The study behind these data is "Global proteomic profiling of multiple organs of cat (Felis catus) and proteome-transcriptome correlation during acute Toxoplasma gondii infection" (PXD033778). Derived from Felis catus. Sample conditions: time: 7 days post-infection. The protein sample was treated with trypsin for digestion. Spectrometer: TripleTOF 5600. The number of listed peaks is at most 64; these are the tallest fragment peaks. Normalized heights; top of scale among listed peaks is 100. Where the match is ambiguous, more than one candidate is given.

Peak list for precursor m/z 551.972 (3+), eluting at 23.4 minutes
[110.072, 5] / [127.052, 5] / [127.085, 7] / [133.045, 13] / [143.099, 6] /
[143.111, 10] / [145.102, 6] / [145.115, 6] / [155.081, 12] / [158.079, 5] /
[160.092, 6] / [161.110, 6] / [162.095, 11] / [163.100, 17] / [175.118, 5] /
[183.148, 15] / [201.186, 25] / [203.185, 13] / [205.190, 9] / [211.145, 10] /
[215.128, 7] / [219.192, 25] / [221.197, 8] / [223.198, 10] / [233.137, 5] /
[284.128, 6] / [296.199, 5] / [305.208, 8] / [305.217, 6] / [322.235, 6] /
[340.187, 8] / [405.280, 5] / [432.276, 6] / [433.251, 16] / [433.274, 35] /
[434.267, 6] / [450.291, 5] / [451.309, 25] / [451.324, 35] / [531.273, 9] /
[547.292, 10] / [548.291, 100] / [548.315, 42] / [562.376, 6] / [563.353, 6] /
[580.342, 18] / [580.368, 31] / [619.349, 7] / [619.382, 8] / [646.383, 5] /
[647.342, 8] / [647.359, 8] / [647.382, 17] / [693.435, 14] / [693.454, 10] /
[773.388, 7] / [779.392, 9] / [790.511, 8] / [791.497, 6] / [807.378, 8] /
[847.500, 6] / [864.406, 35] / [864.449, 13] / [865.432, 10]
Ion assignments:
451.324 → y1 +K[iTRAQ8plex]
580.368 → y2 +E
693.454 → y3 +L
790.511 → y4 +P
433.274 → b1 +[iTRAQ8plex]-Q
548.291 → b2 +D
647.359 → b3 +V
864.406 → b5 +C[Carbamidomethyl]G
531.273 → b2-NH3
405.280 → a1
619.382 → a3
133.045 → immonium C(cam)
305.217 → cleaved tag
Sequence: [iTRAQ8plex]-QDVC[Carbamidomethyl]GPLEK[iTRAQ8plex] (99%)
Modifications: an iTRAQ 8-plex tag on the N-terminus, carbamidomethylation on C4 and an iTRAQ 8-plex tag on K9
Intensity explained: 37%
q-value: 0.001
Neutral mass: 1652.894 Da